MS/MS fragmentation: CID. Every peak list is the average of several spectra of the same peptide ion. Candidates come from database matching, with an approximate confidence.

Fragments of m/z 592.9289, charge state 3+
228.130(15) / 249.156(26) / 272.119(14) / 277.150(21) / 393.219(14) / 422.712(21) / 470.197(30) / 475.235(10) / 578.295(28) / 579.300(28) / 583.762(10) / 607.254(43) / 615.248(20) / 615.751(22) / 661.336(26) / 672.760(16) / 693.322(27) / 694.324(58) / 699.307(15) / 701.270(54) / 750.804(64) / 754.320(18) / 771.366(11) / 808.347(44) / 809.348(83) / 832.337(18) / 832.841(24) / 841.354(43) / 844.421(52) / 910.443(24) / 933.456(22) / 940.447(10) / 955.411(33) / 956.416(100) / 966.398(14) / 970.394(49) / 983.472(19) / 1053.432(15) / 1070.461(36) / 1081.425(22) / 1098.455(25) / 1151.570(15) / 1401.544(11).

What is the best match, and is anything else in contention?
{"IYVGDMQESFHYC(cam)K": "99%"}

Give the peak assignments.
| m/z | ion |
|---|---|
| 750.804 | y12^2 |
| 701.270 | y11^2 |
| 970.394 | y7 |
| 841.354 | y6 |
| 607.254 | y4 |
| 470.197 | y3 |
| 249.156 | a2 |
| 1098.455 | y8 |
| 832.841 | y13^2 isotope |
| 1081.425 | y8-17 |
| 615.751 | y9^2 isotope |
| 277.150 | b2 |
| 615.248 | y9^2 |
| 832.337 | y13^2 |
| 754.320 | y5 |
| 672.760 | y10^2 |
| 272.119 | internal VGD |
| 1401.544 | y11 |

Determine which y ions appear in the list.
y3, y4, y5, y6, y7, y8, y9, y10, y11, y12 and y13.

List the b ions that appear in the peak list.
b2.